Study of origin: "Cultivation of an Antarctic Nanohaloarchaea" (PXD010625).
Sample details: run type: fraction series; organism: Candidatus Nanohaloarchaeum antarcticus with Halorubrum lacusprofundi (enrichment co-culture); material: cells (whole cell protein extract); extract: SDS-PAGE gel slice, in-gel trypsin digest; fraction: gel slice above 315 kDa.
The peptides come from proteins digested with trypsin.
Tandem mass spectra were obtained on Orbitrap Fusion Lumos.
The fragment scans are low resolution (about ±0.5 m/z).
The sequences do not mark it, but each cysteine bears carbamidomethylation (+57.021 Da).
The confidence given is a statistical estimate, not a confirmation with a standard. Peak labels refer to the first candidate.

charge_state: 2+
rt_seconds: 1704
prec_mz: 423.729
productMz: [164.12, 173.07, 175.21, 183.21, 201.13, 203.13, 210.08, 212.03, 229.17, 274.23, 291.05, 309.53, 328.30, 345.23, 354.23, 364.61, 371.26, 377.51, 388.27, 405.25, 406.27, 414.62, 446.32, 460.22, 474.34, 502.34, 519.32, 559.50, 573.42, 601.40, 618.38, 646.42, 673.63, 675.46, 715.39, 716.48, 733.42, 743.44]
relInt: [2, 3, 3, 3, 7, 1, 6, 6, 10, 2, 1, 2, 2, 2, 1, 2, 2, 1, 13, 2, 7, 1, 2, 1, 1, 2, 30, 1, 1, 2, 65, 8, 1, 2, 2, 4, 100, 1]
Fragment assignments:
175.21 → y1
274.23 → y2
388.27 → y3
519.32 → y4
618.38 → y5
733.42 → y6
229.17 → b2
328.30 → b3
371.26 → y3-17
601.40 → y5-17
715.39 → y6-18
716.48 → y6-17
201.13 → a2
Candidate sequences:
1. IDVMNVR, probability 99%
Modifications: none
Backbone bonds with an ion: 6 of 6
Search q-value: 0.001
Precursor neutral mass: 845.443 Da
Order taken from the database: none